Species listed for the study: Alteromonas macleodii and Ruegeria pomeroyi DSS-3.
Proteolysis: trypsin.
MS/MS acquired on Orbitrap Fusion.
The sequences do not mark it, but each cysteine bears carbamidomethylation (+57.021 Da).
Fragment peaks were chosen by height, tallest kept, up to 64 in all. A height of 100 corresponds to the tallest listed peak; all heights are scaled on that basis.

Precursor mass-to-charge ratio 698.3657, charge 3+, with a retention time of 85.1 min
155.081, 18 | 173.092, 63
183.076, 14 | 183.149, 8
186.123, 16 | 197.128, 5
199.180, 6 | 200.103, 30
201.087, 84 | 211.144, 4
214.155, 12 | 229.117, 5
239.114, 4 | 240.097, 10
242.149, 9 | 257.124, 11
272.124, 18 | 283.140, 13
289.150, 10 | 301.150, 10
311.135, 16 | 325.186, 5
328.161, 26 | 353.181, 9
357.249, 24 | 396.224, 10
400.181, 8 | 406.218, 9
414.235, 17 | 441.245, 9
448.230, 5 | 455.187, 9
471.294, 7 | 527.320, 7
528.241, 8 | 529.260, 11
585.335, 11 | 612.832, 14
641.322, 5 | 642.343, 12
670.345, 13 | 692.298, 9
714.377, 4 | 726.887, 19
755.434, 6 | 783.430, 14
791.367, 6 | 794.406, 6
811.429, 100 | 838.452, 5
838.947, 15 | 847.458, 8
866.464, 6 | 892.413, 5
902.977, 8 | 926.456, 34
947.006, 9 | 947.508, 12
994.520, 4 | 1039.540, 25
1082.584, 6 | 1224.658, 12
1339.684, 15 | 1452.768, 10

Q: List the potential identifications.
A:
* AEAQQIIDGKIDPENNPLK - 0.99

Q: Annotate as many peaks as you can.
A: {"a2": 173.092, "b2-H2O": 183.076, "internal-PL-CO": 183.149, "internal-GK": 186.123, "internal-AQ": 200.103, "b2": 201.087, "internal-PL": 211.144, "internal-QI-CO": 214.155, "internal-ID": 229.117, "internal-QI": 242.149, "internal-QQ": 257.124, "b3": 272.124, "internal-DGK": 301.150, "internal-NPL": 325.186, "internal-AQQ": 328.161, "y3": 357.249, "b4": 400.181, "y7²⁺": 406.218, "internal-IDGK": 414.235, "internal-AQQI": 441.245, "internal-PENN": 455.187, "y4": 471.294, "b5": 528.241, "y5": 585.335, "y11²⁺": 612.832, "b6": 641.322, "y12²⁺": 670.345, "y6": 714.377, "y13²⁺": 726.887, "y14²⁺": 783.430, "y7-NH3": 794.406, "y7": 811.429, "y15-H2O²⁺": 838.452, "y15-NH3²⁺": 838.947, "y15²⁺": 847.458, "y16-NH3²⁺": 902.977, "b9": 926.456, "y17²⁺": 947.006, "y17²⁺ 13C": 947.508, "y9": 1039.540, "y11": 1224.658, "y12": 1339.684, "y13": 1452.768}

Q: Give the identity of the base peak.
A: Peak at m/z 811.429, assigned y7: the last 7 residues (PENNPLK), charge 1+.

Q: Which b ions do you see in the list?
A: b2, b3, b4, b5, b6 and b9.

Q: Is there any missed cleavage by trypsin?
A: 1 in total, after K10.